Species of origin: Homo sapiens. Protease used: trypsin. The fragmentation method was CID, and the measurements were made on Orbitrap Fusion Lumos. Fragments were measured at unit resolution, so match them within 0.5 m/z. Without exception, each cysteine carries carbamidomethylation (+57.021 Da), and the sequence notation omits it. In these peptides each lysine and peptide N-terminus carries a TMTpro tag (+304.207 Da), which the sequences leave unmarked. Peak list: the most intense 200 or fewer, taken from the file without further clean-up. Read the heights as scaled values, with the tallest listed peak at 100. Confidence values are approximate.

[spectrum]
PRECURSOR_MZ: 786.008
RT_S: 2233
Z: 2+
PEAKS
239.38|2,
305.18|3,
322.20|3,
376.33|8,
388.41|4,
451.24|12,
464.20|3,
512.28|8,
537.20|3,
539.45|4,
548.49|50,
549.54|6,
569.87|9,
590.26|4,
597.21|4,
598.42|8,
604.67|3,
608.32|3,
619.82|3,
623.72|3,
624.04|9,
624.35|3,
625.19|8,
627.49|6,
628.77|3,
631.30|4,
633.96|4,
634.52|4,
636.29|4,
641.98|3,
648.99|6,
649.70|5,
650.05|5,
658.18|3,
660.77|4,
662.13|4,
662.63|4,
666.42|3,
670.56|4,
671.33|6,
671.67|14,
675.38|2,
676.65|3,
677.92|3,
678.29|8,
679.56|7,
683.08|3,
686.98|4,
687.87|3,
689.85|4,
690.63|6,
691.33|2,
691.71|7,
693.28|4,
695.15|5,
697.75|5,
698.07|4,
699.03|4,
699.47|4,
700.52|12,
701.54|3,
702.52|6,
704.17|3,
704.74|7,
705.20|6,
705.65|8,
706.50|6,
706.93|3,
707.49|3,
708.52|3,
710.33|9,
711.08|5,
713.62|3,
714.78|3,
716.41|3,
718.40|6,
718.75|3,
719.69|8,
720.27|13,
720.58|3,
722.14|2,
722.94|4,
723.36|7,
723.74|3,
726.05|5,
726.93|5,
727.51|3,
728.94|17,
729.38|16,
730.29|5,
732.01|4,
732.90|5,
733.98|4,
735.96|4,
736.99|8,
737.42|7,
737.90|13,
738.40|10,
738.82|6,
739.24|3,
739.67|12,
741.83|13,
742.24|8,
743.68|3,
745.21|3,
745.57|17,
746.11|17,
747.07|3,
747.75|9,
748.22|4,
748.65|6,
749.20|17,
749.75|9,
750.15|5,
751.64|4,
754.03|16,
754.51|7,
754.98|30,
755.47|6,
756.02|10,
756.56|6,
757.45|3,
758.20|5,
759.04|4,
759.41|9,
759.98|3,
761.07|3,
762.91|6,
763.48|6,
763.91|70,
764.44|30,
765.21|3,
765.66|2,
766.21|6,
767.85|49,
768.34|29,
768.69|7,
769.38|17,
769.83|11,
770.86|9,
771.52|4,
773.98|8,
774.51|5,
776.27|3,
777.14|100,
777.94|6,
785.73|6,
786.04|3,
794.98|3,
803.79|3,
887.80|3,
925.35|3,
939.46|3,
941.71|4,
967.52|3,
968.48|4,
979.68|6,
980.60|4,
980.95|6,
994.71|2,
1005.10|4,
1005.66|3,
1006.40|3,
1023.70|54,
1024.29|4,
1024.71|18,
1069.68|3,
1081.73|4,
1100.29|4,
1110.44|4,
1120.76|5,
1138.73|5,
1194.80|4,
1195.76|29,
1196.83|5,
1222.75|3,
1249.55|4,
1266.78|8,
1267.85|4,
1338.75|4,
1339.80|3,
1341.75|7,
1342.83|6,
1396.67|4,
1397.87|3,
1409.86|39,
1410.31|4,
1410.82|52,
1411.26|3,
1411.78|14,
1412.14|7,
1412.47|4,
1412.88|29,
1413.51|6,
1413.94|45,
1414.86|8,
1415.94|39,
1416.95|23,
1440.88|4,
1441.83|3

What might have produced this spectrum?
1. AGGTKPK 0.90

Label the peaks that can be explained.
451.24 [y1 +K], 548.49 [y2 +P], 1081.73 [y4 +TK], 569.87 [y5++ +G], 1195.76 [y6 +G], 376.33 [b1 +A], 1023.70 [b5], 1005.66 [b5-H2O], 777.14 [prec-H2O++], 549.54 [y2 13C], 1196.83 [y6 13C]